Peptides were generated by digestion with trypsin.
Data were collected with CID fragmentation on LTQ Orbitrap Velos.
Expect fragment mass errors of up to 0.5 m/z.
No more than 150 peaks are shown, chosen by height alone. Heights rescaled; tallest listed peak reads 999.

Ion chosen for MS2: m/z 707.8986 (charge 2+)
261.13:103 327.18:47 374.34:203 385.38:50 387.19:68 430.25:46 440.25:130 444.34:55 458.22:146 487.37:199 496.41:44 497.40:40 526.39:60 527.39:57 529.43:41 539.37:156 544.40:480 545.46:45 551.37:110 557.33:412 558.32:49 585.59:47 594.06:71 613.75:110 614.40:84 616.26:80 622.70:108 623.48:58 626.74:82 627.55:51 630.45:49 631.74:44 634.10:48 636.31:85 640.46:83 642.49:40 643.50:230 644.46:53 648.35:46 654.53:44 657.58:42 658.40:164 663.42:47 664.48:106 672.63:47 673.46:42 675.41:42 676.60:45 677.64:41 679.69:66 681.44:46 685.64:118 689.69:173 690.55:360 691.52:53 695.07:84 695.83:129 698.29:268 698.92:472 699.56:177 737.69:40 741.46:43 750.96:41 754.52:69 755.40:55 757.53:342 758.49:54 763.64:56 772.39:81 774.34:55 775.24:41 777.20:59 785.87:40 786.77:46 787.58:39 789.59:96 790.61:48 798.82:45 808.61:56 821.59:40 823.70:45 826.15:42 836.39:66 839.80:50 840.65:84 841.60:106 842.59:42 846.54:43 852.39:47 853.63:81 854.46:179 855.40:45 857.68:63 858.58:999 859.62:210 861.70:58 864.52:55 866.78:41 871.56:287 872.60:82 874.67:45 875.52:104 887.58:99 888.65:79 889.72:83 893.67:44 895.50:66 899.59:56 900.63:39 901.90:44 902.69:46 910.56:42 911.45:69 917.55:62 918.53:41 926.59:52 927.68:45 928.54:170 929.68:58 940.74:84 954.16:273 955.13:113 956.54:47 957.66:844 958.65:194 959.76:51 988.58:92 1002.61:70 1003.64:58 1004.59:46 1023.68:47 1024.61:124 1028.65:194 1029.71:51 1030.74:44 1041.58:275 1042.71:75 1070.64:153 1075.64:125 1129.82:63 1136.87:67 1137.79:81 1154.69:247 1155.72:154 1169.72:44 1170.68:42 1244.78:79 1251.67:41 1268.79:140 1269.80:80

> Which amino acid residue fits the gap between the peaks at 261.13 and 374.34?
Taking the difference yields 113.21, in agreement with leucine or isoleucine (L/I), residue mass 113.08.

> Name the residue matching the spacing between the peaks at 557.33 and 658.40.
The step is 101.07; threonine (T) has residue mass 101.05 and matches it.

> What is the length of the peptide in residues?
It contains 14 residues.

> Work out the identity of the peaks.
y8 at 858.58; y9 at 957.66; y5 at 544.40; precursor-18^2+ at 698.92; b6 at 557.33; y7 at 757.53; b9 at 871.56; b11 at 1041.58; b12 at 1154.69; y6 at 643.50; y8 isotope at 859.62; y3 at 374.34; y4 at 487.37; y9 isotope at 958.65; y10 at 1028.65; b9-17 at 854.46; b10 at 928.54; b7 at 658.40; b6-18 at 539.37; b12 isotope at 1155.72; b5 at 458.22; b13 at 1268.79; b5-18 at 440.25; b11-17 at 1024.61; y2 at 261.13; b7-18 at 640.46; b9 isotope at 872.60; b8 at 772.39; b13 isotope at 1269.80; y12 at 1244.78; b11 isotope at 1042.71; b8-18 at 754.52; b4 at 387.19; y5-18 at 526.39; b10 isotope at 929.68; y7 isotope at 758.49; y6 isotope at 644.46; y10 isotope at 1029.71; b6 isotope at 558.32; b11-18 at 1023.68; a5 at 430.25; y5 isotope at 545.46; b9-17 isotope at 855.40; b10-18 at 910.56; a6 at 529.43; b13-17 at 1251.67

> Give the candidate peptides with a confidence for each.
{"GIDTAVTNVGLLNK": 0.99}